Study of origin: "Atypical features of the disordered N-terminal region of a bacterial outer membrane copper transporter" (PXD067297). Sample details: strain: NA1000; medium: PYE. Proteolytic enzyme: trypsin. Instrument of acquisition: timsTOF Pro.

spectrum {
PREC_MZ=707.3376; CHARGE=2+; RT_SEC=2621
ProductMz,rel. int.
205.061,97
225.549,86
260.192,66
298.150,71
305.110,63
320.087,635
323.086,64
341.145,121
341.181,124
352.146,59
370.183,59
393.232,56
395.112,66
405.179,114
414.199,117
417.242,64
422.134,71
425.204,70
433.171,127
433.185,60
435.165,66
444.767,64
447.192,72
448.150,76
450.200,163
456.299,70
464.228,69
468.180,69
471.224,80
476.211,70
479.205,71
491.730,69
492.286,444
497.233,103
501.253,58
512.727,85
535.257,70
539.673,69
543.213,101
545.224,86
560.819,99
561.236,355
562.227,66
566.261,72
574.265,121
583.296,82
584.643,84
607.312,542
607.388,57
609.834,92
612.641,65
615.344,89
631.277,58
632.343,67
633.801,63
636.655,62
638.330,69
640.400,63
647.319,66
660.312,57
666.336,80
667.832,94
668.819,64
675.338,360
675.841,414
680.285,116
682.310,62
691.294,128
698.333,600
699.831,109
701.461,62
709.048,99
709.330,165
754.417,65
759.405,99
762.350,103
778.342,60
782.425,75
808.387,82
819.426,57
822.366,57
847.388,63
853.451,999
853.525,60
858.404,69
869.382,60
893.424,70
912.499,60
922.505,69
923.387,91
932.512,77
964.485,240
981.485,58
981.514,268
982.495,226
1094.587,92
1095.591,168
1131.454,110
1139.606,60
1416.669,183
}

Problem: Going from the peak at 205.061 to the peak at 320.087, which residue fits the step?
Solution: The spacing comes out at 115.026. That corresponds to aspartate (D), residue mass 115.027.

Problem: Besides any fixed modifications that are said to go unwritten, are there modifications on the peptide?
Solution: Yes. What should be reported: oxidation on M1.

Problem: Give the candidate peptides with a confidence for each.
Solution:
* M(ox)GDLQFVDTMIK (99%)

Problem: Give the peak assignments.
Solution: 205.061 (b2), 260.192 (y2), 320.087 (b3), 405.179 (a4), 414.199 (int(GDLQ)), 433.171 (b4), 447.192 (int(VDTM)), 492.286 (y4), 497.233 (b5-64), 543.213 (b5-18), 561.236 (b5), 607.312 (y5), 675.338 (precursor-64^2), 675.841 (precursor-64^2 isotope), 698.333 (precursor-18^2), 853.451 (y7), 858.404 (b8-64), 964.485 (y8-17), 981.514 (y8), 1094.587 (y9)